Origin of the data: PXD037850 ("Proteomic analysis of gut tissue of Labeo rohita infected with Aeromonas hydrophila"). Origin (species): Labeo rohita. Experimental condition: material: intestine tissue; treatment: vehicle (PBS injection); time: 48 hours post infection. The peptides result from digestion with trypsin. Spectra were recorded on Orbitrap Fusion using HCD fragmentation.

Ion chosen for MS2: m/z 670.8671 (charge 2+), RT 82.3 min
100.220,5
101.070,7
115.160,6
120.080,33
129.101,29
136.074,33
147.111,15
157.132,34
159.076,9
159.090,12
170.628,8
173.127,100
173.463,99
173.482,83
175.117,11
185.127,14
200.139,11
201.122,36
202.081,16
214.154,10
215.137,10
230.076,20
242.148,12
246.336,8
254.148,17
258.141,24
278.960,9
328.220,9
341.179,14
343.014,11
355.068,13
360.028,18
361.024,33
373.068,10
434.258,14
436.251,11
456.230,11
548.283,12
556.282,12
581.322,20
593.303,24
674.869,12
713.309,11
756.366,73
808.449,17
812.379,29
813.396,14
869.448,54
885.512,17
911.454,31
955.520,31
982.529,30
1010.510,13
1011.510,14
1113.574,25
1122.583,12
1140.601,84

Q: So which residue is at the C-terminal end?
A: That is arginine (R).

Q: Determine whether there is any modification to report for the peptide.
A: Modifications to report: none.

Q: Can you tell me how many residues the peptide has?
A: Length: 12 residues.

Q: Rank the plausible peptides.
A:
#1 TVGTLLYSMVTR - near certain, 99%

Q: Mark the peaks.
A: 136.074 [immonium Y]; 173.127 [a2]; 175.117 [y1]; 201.122 [b2]; 258.141 [b3]; 328.220 [internal TLL]; 341.179 [b4-H2O]; 593.303 [y5]; 756.366 [y6]; 869.448 [y7]; 982.529 [y8]; 1122.583 [y10-H2O]; 1140.601 [y10]